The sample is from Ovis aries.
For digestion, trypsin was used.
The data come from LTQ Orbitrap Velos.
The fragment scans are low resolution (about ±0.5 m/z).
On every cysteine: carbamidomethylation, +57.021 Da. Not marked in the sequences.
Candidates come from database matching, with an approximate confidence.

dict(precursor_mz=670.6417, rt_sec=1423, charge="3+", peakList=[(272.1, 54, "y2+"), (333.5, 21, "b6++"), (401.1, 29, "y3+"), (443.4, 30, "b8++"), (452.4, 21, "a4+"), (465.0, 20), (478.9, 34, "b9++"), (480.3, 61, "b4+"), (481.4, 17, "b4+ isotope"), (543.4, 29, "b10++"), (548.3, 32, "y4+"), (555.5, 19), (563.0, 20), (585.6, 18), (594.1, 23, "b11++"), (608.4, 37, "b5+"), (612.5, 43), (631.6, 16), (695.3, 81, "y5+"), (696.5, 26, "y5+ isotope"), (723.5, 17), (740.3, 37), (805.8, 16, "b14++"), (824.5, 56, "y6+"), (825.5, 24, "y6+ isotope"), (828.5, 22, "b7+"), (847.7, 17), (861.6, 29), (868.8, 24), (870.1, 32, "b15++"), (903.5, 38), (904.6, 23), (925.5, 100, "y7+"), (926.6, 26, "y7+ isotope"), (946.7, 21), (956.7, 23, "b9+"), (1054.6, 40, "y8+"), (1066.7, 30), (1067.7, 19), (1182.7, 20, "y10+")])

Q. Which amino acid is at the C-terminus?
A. R, that is, arginine.

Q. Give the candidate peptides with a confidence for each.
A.
  RVSHQGYGAETEFM[+15.9949]EPR (very high)

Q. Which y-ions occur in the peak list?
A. y2, y3, y4, y5, y6, y7, y8 and y10.